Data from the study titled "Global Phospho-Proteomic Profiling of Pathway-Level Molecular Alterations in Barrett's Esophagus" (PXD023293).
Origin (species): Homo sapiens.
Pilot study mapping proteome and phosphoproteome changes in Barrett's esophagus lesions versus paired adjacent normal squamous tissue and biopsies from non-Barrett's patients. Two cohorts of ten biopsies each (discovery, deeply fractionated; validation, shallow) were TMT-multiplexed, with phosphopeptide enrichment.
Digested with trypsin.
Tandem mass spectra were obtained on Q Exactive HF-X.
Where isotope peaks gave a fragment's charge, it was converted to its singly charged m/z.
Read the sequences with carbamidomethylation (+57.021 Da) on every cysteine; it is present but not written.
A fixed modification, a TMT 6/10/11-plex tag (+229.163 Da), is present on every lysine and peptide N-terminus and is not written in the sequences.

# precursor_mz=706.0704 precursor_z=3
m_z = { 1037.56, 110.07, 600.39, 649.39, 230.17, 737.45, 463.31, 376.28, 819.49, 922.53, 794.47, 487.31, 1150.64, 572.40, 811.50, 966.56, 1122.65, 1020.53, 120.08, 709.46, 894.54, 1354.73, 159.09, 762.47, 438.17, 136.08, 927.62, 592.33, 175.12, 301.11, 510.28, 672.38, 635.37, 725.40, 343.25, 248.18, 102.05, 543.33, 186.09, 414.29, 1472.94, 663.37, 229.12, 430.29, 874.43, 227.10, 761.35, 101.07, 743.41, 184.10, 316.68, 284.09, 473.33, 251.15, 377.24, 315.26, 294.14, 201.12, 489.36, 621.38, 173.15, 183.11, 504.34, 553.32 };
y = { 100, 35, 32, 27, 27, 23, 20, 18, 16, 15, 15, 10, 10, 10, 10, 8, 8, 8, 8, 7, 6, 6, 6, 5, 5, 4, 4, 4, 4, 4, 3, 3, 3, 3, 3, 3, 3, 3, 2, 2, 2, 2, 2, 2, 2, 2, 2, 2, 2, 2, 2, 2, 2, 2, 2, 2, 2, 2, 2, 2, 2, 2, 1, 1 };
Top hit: LSGLHGQDLFGIWSK (prob. 99%)
Mods: only the fixed ones
Molecular formula: C93[13C]8H156N22[15N]2O25
Mass error: +0.5 ppm
Intensity explained: 86%
Backbone bonds with an ion: 14 of 14
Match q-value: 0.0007
From protein: Prostatic acid phosphatase (ACP3, P15309)
Residues: 194-208
Taxon: Homo sapiens
Measured neutral mass: 2115.189 Da
Residues the ladder does not order: none
Labelled peaks:
| m/z | ion |
|---|---|
| 101.07 | Imm-Q |
| 110.07 | Imm-H |
| 120.08 | Imm-F |
| 159.09 | Imm-W |
| 186.09 | int GQ |
| 201.12 | int DL-CO |
| 229.12 | int DL |
| 230.17 | intact tag |
| 251.15 | int LH |
| 301.11 | int GQD |
| 315.26 | a1 |
| 316.68 | y3-NH3++ |
| 343.25 | b1 |
| 376.28 | y1 |
| 430.29 | b2 |
| 438.17 | int HGQD |
| 463.31 | y2 |
| 487.31 | b3 |
| 510.28 | b8-H2O++ |
| 572.40 | a4 |
| 600.39 | b4 |
| 649.39 | y3 |
| 709.46 | a5 |
| 725.40 | b12-H2O++ |
| 737.45 | b5 |
| 762.47 | y4 |
| 794.47 | b6 |
| 819.49 | y5 |
| 894.54 | a7 |
| 922.53 | b7 |
| 966.56 | y6 |
| 1020.53 | b8-NH3 |
| 1037.56 | b8 |
| 1122.65 | a9 |
| 1150.64 | b9 |
| 1354.73 | b11 |